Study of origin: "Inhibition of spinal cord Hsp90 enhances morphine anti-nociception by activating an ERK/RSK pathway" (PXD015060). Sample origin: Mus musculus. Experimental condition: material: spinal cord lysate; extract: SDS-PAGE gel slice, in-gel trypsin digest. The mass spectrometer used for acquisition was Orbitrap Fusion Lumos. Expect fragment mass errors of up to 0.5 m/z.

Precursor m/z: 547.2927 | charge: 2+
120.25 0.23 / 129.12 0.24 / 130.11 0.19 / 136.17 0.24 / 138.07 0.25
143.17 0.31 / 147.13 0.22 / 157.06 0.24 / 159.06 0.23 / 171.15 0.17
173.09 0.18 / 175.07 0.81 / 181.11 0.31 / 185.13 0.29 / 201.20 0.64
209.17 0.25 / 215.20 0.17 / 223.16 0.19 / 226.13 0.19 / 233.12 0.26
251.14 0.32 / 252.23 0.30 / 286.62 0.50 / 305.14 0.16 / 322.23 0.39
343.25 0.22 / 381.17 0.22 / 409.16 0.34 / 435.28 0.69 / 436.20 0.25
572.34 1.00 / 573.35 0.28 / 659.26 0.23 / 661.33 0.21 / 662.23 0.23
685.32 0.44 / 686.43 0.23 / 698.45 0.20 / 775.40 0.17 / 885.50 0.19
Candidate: [-17.0265]-QPAELHLFR
Estimated probability: 0.99
Calculated monoisotopic mass: 1092.5716 Da
Mass error: -0.7 ppm
Explained intensity: 55%
Species: Mus musculus
Measured neutral mass: 1092.571 Da
Order taken from the database: Q1-P2, A3-E4
Assignments: 157.06: y1-H2O, 175.07: y1, 181.11: a2, 209.17: b2, 286.62: y4(2+), 305.14: y2-NH3, 322.23: y2, 343.25: y5(2+), 381.17: a4, 409.16: b4, 435.28: y3, 436.20: y3 13C, 572.34: y4, 573.35: y4 13C, 659.26: b6, 685.32: y5, 686.43: y5 13C, 885.50: y7